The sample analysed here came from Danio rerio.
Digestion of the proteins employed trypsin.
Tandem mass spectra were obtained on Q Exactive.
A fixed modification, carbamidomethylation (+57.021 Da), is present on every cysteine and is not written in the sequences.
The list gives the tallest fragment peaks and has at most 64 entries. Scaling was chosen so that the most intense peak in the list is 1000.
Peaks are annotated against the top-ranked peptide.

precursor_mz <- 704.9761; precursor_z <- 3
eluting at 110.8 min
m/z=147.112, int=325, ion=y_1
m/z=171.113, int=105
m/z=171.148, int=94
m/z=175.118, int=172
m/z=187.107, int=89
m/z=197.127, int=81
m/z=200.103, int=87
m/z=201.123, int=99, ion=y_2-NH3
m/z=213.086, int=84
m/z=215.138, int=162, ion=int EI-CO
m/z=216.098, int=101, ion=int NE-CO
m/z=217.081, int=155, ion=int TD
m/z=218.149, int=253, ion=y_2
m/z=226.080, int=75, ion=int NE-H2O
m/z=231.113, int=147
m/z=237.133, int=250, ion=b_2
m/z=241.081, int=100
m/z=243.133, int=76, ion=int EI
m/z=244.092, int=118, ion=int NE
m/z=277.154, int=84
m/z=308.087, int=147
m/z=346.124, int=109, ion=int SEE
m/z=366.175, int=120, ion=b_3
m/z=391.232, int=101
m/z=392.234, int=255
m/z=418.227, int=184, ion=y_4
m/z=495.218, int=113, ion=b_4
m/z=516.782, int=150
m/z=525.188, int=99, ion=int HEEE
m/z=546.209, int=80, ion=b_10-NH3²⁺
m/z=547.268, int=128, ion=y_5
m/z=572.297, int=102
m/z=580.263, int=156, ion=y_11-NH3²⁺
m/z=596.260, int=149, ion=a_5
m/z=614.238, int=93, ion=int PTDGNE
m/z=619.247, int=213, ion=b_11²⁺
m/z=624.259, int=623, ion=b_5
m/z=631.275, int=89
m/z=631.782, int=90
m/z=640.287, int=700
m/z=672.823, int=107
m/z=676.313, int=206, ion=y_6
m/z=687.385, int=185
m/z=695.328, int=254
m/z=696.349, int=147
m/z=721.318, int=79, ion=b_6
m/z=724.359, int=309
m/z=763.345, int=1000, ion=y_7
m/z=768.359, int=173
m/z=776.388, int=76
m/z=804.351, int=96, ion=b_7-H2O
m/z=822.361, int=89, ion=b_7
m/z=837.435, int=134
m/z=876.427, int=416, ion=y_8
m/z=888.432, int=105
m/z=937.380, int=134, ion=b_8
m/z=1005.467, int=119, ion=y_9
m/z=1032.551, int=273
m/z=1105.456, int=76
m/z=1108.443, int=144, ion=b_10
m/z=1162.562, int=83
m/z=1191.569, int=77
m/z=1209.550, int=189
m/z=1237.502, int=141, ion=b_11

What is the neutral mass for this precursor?
From (m/z − 1.00728) × 3 we get 2111.906 Da.

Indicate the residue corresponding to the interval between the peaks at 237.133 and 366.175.
The gap equals 129.042 and corresponds to glutamate (E), which has a residue mass of 129.043.

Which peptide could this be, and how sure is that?
VHEEEPTDGNEISEEAEAK
Assignment confidence: 99%

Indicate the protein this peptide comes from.
Uncharacterized protein LOC327541 (fi16e01, F1Q9S3), residues 369 to 387 (other genes whose proteins hold it: 1).

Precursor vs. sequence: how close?
Calculation gives m/z 704.9783, hence an error of -3.1 ppm.